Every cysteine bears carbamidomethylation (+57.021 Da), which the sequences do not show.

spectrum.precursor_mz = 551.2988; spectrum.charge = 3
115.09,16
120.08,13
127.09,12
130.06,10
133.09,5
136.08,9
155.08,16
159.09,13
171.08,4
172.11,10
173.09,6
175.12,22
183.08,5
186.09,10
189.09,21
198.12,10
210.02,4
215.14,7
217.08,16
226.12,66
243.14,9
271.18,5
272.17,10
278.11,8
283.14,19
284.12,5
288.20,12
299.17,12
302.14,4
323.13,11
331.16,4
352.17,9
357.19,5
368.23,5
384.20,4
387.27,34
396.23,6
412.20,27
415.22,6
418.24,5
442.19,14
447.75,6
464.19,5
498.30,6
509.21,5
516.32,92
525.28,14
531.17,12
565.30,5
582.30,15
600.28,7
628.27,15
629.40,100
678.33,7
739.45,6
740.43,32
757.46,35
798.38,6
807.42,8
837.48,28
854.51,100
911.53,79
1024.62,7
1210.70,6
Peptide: (fo)-TSPQWLGPQIEVIR 0.60 or TS(fo)PQWLGPQIEVIR 0.15 or T(fo)SPQWLGPQIEVIR 0.10
Too few site-determining ions to place the modification firmly.
Measured neutral mass: 1650.875 Da
Fragment ions (best match): 175.12 y_1, 288.20 y_2, 387.27 y_3, 516.32 y_4, 629.40 y_5, 757.46 y_6, 854.51 y_7, 911.53 y_8, 1024.62 y_9, 1210.70 y_10, 217.08 b_2, 442.19 b_4, 628.27 b_5, 798.38 b_7, 271.18 y_2-NH3, 498.30 y_4-H2O, 739.45 y_6-H2O, 740.43 y_6-NH3, 837.48 y_7-NH3, 447.75 y_8-NH3 2+, 189.09 a_2, 600.28 a_5, 127.09 GP-CO internal, 155.08 GP internal, 198.12 PQ-CO internal, 215.14 IE-CO internal, 226.12 PQ internal, 243.14 IE internal, 283.14 GPQ internal, 412.20 PQW internal, 525.28 PQWL internal, 159.09 immonium W

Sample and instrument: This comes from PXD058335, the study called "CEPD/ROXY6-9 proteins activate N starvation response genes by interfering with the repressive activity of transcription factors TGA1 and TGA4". Material from Arabidopsis thaliana was analysed. Sample conditions: strain: Col-0; material: root; treatment: biotin 150 µM, 1 h; extract: streptavidin pull-down of biotinylated proteins. Proteolysis was carried out with trypsin. These spectra were measured on Q Exactive HF. Where isotope peaks gave a fragment's charge, it was converted to its singly charged m/z.